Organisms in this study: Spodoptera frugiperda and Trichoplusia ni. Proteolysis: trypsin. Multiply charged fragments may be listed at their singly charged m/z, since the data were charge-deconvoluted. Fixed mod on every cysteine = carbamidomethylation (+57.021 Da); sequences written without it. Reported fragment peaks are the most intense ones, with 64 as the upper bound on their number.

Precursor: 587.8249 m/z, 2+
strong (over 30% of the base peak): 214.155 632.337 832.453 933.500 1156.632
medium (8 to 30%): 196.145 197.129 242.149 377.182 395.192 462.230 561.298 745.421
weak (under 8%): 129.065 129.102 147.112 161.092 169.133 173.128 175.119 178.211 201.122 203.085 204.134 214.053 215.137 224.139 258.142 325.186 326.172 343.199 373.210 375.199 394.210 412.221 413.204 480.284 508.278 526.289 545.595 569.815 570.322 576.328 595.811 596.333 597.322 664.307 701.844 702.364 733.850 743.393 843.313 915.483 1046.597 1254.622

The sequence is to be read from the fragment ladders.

The precursor ion (m/z 587.8249, charge 2+) has a neutral mass of 1173.635 Da.

y series, read from the C-terminus, beginning at water plus a proton (19.018):
y1 175.119: +156.101 = R
y3 375.199: +200.080 = a gap that may be A + E (this step gives no order)
y4 462.230: +87.031 = S
y5 561.298: +99.068 = V
y6 632.337: +71.039 = A
y7 745.421: +113.084 = L/I
y8 832.453: +87.032 = S
y9 933.500: +101.047 = T
Subtract the last y ion from the whole peptide (MH+): 241.14 = a gap that may be L/I + Q (this step gives no order)

b ions, from the N-terminus, starting at a proton (1.007):
b2 242.149: +241.142 = a gap that may be L/I + Q (this step gives no order)
b3 343.199: +101.050 = T

Sequence with mass gaps: (241.142 Da)TSLAVS(200.080 Da)R. Leu and Ile weigh the same, so both are written L.

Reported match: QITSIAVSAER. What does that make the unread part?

241.142: QI, 241.143 by calculation
200.080: AE, 200.080 by calculation
Its calculated mass is 1173.635 Da, and the precursor gives 1173.635.

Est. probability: 99%
Fragment assignments: 175.119 is y1 | 375.199 is y3 | 462.230 is y4 | 561.298 is y5 | 632.337 is y6 | 745.421 is y7 | 373.210 is y7 2+ | 832.453 is y8 | 933.500 is y9 | 242.149 is b2 | 343.199 is b3 | 915.483 is y9-H2O | 224.139 is b2-H2O | 325.186 is b3-H2O | 326.172 is b3-NH3 | 412.221 is b4-H2O | 413.204 is b4-NH3 | 526.289 is b5-NH3 | 597.322 is b6-NH3 | 214.155 is a2 | 173.128 is int(SI-CO) | 197.129 is int(IT-H2O) | 201.122 is int(SI) | 215.137 is int(IT)